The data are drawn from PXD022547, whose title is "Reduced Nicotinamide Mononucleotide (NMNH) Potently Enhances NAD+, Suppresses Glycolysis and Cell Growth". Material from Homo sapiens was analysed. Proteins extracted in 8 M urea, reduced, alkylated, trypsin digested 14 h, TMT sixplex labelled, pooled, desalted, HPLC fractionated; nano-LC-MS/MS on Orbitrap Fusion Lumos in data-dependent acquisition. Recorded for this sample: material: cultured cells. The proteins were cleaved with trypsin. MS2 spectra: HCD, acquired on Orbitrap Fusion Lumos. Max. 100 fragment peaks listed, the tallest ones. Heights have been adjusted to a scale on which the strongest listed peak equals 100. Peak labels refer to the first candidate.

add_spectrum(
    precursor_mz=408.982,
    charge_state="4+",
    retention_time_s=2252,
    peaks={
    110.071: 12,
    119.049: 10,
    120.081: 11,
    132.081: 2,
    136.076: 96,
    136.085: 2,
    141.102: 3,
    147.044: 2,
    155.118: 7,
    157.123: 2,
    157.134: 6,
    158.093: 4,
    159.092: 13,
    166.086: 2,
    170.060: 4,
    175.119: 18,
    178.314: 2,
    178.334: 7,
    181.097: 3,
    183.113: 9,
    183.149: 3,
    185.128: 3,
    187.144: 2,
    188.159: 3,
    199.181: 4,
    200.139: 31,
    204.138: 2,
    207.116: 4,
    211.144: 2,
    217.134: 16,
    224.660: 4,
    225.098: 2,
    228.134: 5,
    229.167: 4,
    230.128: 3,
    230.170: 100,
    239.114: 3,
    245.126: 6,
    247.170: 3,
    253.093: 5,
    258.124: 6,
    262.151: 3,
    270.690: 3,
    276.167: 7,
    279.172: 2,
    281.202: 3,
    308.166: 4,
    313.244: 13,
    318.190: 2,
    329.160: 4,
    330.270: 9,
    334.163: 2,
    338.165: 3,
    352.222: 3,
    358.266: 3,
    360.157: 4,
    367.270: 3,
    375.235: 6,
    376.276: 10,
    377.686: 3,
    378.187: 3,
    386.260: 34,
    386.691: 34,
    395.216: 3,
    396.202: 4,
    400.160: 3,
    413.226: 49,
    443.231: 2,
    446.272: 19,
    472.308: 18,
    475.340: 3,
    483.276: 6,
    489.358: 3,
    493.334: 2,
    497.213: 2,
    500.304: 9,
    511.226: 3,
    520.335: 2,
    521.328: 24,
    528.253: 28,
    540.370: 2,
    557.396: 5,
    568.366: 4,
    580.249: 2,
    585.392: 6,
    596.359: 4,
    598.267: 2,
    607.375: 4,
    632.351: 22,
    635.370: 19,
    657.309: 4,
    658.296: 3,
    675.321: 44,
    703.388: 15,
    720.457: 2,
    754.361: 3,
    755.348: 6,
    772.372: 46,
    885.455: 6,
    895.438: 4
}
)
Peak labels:
230.170  intact tag
136.076  Imm-Y
413.226  y3
772.372  y6
675.321  y5
386.691  y6^2+
200.139  int NI-CO
528.253  y4
521.328  b2
635.370  b3
472.308  int K(+229.16)N
175.119  y1
217.134  int PF-CO
110.071  Imm-H
120.081  Imm-F
276.167  y2
585.392  int K(+229.16)NI
885.455  y7
755.348  y6-NH3
245.126  int PF
228.134  int NI
253.093  int DH
360.157  int PFD
207.116  y3^2+
607.375  a3
657.309  y5-H2O
329.160  y5-H2O^2+
158.093  y1-NH3
396.202  y3-NH3
658.296  y5-NH3
338.165  y5^2+
183.149  int LP-CO
754.361  y6-H2O
239.114  int HT
395.216  y3-H2O
400.160  int FDH
377.686  y6-H2O^2+
511.226  y4-NH3
497.213  int PFDH
318.190  b3^2+
225.098  int DH-CO
443.231  y7^2+
493.334  a2
211.144  int LP
Best hit: YK(+229.16)NILPFDHTR
ID confidence: 99%
Mods: a TMT 6/10/11-plex tag on K2
Share of listed intensity explained: 68%
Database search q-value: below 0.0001
Protein: Tyrosine-protein phosphatase non-receptor type 11 (PTPN11, Q06124)